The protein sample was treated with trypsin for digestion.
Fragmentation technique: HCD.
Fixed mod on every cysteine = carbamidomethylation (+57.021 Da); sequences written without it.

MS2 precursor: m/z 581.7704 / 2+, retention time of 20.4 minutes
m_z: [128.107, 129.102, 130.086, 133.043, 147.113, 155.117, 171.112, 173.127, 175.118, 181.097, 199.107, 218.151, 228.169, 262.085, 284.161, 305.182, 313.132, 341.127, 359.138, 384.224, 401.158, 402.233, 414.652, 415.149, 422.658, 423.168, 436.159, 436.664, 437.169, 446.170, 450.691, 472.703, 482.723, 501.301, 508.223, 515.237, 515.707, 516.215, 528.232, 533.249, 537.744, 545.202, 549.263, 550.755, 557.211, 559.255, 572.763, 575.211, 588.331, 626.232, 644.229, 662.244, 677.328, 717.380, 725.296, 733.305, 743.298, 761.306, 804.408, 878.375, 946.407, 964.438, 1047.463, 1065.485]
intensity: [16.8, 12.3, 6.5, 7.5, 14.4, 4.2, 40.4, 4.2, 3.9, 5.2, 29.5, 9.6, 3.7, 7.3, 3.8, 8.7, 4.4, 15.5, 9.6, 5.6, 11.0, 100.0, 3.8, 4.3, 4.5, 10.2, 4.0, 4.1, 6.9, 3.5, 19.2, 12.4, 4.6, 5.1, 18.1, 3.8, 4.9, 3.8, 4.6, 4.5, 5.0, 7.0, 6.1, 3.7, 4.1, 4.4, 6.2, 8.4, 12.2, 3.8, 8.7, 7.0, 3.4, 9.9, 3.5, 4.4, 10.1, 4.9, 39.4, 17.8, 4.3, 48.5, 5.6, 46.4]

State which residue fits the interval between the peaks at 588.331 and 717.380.
Spacing 129.049 -> glutamate (E), residue mass 129.043.

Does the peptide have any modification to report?
None to report.

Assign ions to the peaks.
y1-H2O+	129.102
y1-NH3+	130.086
imm C(cam)	133.043
y1+	147.113
a2+	171.112
b2-H2O+	181.097
b2+	199.107
y2+	218.151
internal-TC	262.085
internal-SVP	284.161
y3+	305.182
b3-H2O+	341.127
b3+	359.138
y4-H2O+	384.224
y4+	402.233
b4+	446.170
y9++	482.723
y5+	501.301
y10++	533.249
parent-H2O++	572.763
b5+	575.211
y6+	588.331
b6-H2O+	644.229
b6+	662.244
y7+	717.380
b7-H2O+	743.298
b7+	761.306
y8+	804.408
y9+	964.438
y10+	1065.485

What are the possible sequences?
PTCSESVPSAK
Confidence in the match: good
Other possibilities: none

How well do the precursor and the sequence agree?
A theoretical m/z of 581.7741 puts the error at -6.3 ppm.

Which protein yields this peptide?
Golgin subfamily B member 1 (GOLGB1, Q14789), residues 1809 to 1819.